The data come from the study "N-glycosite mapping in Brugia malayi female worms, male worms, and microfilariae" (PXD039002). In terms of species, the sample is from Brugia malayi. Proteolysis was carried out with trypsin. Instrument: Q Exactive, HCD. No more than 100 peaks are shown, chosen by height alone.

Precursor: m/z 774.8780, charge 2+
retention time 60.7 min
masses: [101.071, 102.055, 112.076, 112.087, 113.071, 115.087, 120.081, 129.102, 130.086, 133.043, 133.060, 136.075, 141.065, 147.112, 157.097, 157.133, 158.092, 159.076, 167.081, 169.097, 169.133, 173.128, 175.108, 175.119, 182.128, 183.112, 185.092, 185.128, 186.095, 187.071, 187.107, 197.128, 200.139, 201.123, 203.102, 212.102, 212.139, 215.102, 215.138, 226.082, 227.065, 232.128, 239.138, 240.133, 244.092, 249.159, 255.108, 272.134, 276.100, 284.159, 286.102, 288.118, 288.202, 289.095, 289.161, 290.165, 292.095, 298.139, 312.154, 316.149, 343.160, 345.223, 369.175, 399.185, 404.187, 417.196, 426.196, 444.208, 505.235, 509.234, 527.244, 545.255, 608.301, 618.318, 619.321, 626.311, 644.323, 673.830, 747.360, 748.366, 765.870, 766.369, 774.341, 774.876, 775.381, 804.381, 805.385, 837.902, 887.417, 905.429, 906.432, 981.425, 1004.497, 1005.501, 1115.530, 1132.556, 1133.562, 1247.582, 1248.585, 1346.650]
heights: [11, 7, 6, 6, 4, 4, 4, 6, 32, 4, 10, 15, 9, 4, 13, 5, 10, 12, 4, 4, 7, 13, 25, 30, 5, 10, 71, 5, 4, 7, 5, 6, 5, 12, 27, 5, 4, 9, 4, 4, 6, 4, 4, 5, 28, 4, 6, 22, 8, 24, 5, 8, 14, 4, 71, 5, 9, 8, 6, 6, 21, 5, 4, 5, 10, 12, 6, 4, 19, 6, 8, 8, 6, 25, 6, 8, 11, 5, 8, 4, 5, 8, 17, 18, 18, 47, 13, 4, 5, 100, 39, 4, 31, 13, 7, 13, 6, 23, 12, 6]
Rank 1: TTVDQVTGELTDNR, 0.99
Calculated mass: 1547.7427 Da
Precursor error: -0.8 ppm
Explained intensity: 78%
Bond coverage: 12 of 13
From protein: Bm4766 (bma-teg-4, A0A0J9Y9F1)
Order not shown by the fragments: none
Peaks accounted for:
175.119 y1
289.161 y2
404.187 y3
505.235 y4
618.318 y5
747.360 y6
804.381 y7
905.429 y8
1004.497 y9
1132.556 y10
1247.582 y11
1346.650 y12
673.830 y12²⁺
203.102 b2
417.196 b4
545.255 b5
644.323 b6
158.092 y1-NH3
272.134 y2-NH3
887.417 y8-H2O
444.208 y8-H2O²⁺
1115.530 y10-NH3
185.092 b2-H2O
284.159 b3-H2O
399.185 b4-H2O
527.244 b5-H2O
626.311 b6-H2O
175.108 a2
765.870 precursor-H2O²⁺
766.369 precursor-NH3²⁺
774.876 precursor²⁺
141.065 internal TG-H2O
159.076 internal TG
173.128 internal TV-CO
183.112 internal TV-H2O
187.071 internal GE
187.107 internal VD-CO
197.128 internal LT-H2O
201.123 internal TV
215.102 internal VD
215.138 internal LT
244.092 internal DQ
288.118 internal TGE
298.139 internal TVD-H2O
316.149 internal TVD
343.160 internal VDQ
101.071 immonium Q
102.055 immonium E
112.087 immonium R-NH3
186.095 b2-H2O 13C
290.165 y2 13C
619.321 y5 13C
748.366 y6 13C
775.381 precursor²⁺ 13C
805.385 y7 13C
906.432 y8 13C
1005.501 y9 13C
1133.562 y10 13C
1248.585 y11 13C